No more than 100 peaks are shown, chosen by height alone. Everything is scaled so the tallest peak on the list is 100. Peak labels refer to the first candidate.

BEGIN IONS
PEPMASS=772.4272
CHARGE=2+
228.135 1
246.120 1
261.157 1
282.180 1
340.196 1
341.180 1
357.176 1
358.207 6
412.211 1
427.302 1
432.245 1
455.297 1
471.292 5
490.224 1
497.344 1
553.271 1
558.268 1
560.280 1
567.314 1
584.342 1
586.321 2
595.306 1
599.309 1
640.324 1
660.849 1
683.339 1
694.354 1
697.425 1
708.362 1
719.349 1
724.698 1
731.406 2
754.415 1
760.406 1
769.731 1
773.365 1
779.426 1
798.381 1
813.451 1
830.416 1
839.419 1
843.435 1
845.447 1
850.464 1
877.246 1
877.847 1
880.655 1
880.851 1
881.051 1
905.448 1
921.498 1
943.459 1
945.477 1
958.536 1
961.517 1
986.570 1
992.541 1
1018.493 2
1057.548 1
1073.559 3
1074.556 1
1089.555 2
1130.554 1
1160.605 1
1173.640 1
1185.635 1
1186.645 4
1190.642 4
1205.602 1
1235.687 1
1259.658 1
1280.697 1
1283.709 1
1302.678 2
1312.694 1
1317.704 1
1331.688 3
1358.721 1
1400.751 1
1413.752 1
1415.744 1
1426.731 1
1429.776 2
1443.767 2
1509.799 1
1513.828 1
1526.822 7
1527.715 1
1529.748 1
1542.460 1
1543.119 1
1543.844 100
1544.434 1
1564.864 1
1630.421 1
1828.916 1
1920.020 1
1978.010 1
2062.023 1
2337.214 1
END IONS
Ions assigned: 1543.844 (precursor), 358.207 (y3), 471.292 (y4), 1186.645 (b11), 1073.559 (b10), 586.321 (y5), 1302.678 (y12), 1089.555 (y9), 731.406 (b7), 845.447 (b8), 584.342 (b6), 455.297 (b5), 813.451 (y7), 341.180 (y3-NH3), 958.536 (b9), 261.157 (y2), 1415.744 (y13), 1074.556 (b10 13C), 427.302 (a5), 282.180 (b3-NH3), 567.314 (b6-NH3), 340.196 (y3-H2O), 1283.709 (b12)
Top candidate: KLGGVEFNIDLPNK - high
Modified residues: none
Chemical formula: C70H114N18O21
Precursor error: -0.5 ppm
Backbone bonds with an ion: 10 of 13
Protein match: Copper transport protein ATOX1 (Atox1, O08997)
Position in protein: 25-38
Organism: Mus musculus
Peptide ends: one end was not made by the enzyme
Order not fixed by the main ion series: G3-V5, N13-K14

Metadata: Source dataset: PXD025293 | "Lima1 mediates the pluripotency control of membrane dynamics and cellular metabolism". The sample comes from Mus musculus. Conditions of this sample: treatment: proximity-dependent biotinylation of Lima1 interactors; extract: anti-biotin antibody enrichment of biotinylated peptides. enzyme=trypsin. Note that the instrument was timsTOF Pro. These are deconvoluted peaks, so an ion of higher charge, the precursor included, can appear at its 1+ m/z.